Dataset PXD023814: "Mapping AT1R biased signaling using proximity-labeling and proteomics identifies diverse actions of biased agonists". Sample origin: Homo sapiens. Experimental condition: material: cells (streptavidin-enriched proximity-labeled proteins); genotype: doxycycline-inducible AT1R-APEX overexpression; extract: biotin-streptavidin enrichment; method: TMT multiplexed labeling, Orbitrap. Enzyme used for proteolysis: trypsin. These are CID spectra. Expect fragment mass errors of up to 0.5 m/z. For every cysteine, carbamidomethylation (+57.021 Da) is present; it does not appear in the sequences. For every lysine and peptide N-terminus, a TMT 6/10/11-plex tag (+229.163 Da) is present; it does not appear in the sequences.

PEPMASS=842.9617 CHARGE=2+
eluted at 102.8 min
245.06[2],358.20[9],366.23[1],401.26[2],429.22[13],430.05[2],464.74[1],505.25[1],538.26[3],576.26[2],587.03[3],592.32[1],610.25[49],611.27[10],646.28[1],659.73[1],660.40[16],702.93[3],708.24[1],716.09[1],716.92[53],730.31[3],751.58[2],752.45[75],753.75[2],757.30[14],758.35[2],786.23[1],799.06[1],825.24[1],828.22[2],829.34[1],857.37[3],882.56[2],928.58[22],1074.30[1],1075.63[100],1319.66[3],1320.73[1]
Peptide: LTLDNAAFPFLAY
How sure: 90%
Modified residues: only the fixed ones
Elemental formula: C79[13C]4H122N15[15N]O21
Theoretical neutral mass: 1683.9075 Da
Mass error: +0.8 ppm
Explained intensity: 50%
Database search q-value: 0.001
From protein: Transferrin receptor protein 1 (TFRC, P02786)
Residues: 535-547
Observed mass: 1683.909 Da
Stretches of unproven order: L1-A6, P9-F10, L11-Y13
Peak annotations:
- 610.25: y5
- 757.30: y6
- 828.22: y7
- 857.37: b6
- 928.58: b7
- 1075.63: b8
- 1319.66: b10
- 611.27: y5 M+1
- 829.34: y7 M+1
- 1320.73: b10 M+1